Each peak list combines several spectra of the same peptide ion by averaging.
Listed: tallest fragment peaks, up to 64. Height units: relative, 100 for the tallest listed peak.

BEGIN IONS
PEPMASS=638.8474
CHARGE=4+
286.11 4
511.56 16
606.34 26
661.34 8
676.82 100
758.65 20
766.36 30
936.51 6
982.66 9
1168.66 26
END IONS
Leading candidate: [iTRAQ8plex]-Q[Deamidated]VQC[Carbamidomethyl]ISFIAYK[iTRAQ8plex]PPSFTG
Match probability: 35%
Other possibilities: [iTRAQ8plex]-QVQ[Deamidated]C[Carbamidomethyl]ISFIAYK[iTRAQ8plex]PPSFTG [25%]
The site of the modification is ambiguous.
Matched peaks (top candidate): 511.56 b6^2, 661.34 b3, 676.82 b9^2, 758.65 b10^2, 766.36 y11^2, 1168.66 b7

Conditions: In terms of species, the sample is from Arabidopsis thaliana. Fragmentation was carried out by CID. Fragments were measured at unit resolution, so match them within 0.5 m/z.